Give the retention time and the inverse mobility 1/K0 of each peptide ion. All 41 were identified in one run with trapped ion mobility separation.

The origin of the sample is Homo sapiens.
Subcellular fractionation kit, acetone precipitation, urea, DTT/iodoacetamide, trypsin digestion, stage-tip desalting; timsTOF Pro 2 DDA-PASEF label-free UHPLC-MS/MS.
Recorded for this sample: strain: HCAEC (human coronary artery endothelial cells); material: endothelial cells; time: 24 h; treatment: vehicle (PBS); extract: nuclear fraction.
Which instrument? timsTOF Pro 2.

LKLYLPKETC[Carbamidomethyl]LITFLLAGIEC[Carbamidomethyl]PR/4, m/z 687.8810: 52.4 min, 1/K0 0.871
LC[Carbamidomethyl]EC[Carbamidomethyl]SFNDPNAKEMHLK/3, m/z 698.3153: 18.4 min, 1/K0 0.919
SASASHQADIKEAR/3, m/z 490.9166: 7.4 min, 1/K0 0.842
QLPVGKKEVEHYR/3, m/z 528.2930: 9.4 min, 1/K0 0.830
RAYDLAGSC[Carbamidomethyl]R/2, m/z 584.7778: 9.2 min, 1/K0 0.915
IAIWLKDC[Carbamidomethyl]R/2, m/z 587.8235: 23.3 min, 1/K0 0.930
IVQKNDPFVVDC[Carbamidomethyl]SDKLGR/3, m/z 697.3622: 21.4 min, 1/K0 0.961
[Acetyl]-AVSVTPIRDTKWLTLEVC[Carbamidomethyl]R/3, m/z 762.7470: 44.6 min, 1/K0 0.976
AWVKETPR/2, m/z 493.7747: 9.4 min, 1/K0 0.889
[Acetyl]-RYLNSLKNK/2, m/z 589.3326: 9.5 min, 1/K0 0.900
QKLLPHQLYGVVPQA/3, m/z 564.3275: 31.0 min, 1/K0 0.814
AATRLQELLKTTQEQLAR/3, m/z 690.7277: 34.4 min, 1/K0 0.965
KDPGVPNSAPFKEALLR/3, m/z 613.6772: 26.5 min, 1/K0 0.892
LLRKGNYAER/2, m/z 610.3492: 7.5 min, 1/K0 0.936
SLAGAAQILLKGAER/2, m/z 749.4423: 35.6 min, 1/K0 1.102
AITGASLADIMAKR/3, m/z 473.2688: 30.8 min, 1/K0 0.817
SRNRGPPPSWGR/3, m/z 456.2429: 8.0 min, 1/K0 0.729
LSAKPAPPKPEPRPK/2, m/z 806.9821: 8.4 min, 1/K0 1.074
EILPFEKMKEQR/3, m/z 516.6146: 21.6 min, 1/K0 0.776
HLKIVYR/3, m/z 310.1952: 9.1 min, 1/K0 0.674
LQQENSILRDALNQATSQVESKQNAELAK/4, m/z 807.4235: 38.7 min, 1/K0 1.023
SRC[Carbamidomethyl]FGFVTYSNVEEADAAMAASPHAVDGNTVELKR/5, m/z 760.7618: 36.7 min, 1/K0 1.030
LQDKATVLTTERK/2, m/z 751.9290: 9.6 min, 1/K0 1.051
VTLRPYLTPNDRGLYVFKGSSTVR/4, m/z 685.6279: 32.4 min, 1/K0 0.961
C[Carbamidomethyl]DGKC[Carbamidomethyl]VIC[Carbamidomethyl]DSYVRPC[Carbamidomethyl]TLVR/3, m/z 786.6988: 25.6 min, 1/K0 0.992
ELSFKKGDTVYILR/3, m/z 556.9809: 26.6 min, 1/K0 0.854
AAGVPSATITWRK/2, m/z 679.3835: 20.1 min, 1/K0 0.987
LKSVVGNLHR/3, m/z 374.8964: 10.0 min, 1/K0 0.712
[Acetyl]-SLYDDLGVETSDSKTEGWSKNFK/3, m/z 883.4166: 38.1 min, 1/K0 1.050
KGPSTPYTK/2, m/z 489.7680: 7.6 min, 1/K0 0.833
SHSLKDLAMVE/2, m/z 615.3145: 22.8 min, 1/K0 0.924
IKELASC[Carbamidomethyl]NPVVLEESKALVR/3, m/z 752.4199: 30.7 min, 1/K0 1.004
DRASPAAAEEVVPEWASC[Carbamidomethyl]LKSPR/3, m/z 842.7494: 35.0 min, 1/K0 1.073
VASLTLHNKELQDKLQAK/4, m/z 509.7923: 18.3 min, 1/K0 0.806
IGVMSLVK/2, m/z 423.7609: 29.2 min, 1/K0 0.772
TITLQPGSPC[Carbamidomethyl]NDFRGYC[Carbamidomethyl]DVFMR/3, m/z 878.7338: 41.1 min, 1/K0 0.968
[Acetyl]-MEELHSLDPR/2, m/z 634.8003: 32.8 min, 1/K0 0.951
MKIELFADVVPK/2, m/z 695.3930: 40.1 min, 1/K0 1.028
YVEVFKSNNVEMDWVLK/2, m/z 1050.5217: 42.5 min, 1/K0 1.221
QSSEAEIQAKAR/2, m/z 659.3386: 8.3 min, 1/K0 0.997
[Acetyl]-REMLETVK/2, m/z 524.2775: 15.4 min, 1/K0 0.859